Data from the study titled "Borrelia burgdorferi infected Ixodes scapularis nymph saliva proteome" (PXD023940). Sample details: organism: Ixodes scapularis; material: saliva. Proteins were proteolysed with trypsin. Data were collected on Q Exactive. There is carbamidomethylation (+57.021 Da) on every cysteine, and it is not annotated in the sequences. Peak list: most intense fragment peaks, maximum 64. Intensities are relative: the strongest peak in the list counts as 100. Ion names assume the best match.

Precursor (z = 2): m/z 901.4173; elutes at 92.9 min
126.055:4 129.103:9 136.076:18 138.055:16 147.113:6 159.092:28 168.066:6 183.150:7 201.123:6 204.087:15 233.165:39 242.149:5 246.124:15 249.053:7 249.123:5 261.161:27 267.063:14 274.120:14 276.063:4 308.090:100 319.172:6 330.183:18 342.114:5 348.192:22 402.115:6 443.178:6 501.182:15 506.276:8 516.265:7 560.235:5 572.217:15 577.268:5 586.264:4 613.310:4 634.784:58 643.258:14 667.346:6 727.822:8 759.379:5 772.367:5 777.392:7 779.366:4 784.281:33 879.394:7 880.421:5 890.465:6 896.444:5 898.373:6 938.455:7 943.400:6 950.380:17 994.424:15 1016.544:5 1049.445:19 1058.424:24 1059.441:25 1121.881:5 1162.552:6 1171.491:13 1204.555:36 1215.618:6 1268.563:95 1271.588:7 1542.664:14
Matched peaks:
159.092  imm. W
233.165  a2
261.161  b2
319.172  y3
330.183  b3-H2O
348.192  b3
516.265  b4-H2O
586.264  y11++
613.310  b5-H2O
634.784  y12++
727.822  y13++
879.394  y9-CH4SO
943.400  y9
994.424  y10-CH4SO
1058.424  y10
1171.491  y11
1268.563  y12
Candidate peptides:
1. FISWPLN(deam)GDM(ox)ASFGSR [90%]
Calculated monoisotopic mass: 1800.8141 Da
Mass error: +3.3 ppm
Cleavages seen: 7 of 15
Stretches of unproven order: F1-I2, G8-F13, G14-R16